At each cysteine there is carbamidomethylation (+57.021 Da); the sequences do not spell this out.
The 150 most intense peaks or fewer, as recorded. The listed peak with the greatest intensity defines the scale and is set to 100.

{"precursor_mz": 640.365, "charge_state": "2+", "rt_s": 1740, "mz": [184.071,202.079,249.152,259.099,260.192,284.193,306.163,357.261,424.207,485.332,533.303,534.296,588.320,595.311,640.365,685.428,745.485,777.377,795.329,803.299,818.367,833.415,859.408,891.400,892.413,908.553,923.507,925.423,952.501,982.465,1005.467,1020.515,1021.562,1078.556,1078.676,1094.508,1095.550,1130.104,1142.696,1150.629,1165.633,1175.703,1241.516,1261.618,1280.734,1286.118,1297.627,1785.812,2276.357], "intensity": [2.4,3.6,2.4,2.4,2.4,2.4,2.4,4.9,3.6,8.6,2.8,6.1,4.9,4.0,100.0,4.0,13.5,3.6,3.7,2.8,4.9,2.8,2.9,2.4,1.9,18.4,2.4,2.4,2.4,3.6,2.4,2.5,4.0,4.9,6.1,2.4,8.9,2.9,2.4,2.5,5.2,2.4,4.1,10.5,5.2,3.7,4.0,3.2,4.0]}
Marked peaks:
m/z 260.192: y2
m/z 357.261: y3
m/z 485.332: y4
m/z 745.485: y6
m/z 908.553: y7
m/z 1078.676: y9
m/z 202.079: b2
m/z 259.099: b3
m/z 923.507: b8
m/z 1020.515: b9
m/z 184.071: b2-18
m/z 777.377: b7-18
m/z 640.365: precursor(2+)
Putative peptide: NSGLYFIKPLK (0.99)
Elemental formula: C62H98N14O15
Calculated monoisotopic mass: 1278.7336 Da
Backbone bonds with an ion: 7 of 10
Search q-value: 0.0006
Protein's organism: Camelus dromedarius
Stretches of unproven order: N1-S2, F6-I7, L10-K11

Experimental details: The biological material was derived from Camelus dromedarius. Protein extraction, in-solution trypsin digestion and C18 clean-up; LC-MS/MS on a TripleTOF 5600. Sample conditions: material: cells. Enzymatic digestion was performed using trypsin. The experiment used TripleTOF 5600 as its mass spectrometer.